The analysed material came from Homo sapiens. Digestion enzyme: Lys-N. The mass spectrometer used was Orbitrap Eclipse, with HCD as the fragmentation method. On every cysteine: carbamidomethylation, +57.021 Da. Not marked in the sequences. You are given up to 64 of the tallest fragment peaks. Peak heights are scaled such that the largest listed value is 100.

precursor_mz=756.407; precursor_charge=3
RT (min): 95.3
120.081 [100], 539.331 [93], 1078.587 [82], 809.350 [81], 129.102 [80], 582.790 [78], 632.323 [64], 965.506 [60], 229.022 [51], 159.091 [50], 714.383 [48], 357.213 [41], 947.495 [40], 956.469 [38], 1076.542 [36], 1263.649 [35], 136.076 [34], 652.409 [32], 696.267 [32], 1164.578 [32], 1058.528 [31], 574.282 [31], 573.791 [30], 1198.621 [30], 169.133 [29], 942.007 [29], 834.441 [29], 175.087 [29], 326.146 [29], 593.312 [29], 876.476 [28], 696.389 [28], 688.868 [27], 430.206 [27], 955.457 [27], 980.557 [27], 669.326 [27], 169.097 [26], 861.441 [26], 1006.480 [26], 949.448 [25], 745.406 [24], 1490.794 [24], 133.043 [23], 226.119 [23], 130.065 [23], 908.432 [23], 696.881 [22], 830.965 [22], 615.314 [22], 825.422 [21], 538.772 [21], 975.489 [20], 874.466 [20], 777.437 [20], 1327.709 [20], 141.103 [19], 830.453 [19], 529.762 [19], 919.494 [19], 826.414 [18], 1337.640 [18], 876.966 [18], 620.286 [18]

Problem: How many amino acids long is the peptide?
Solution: The peptide has 20 residues.

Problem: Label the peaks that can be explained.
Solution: {"357.213": "y3", "965.506": "y8", "1078.587": "y9", "615.314": "b6", "714.383": "b7", "861.441": "b8", "975.489": "b9", "1076.542": "b10", "538.772": "b10(2+)", "830.965": "b15(2+)", "874.466": "b16(2+)", "745.406": "y6-H2O", "947.495": "y8-H2O", "169.097": "b2-NH3", "1058.528": "b10-H2O", "529.762": "b10-H2O(2+)", "120.081": "imm(F)", "136.076": "imm(Y)"}

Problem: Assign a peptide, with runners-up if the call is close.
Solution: KGTDVNVFNTILTTRSYPQL
Probability correct: 99%

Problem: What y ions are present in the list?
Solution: y3, y8 and y9.

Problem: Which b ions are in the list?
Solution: b6, b7, b8, b9, b10, b15 and b16.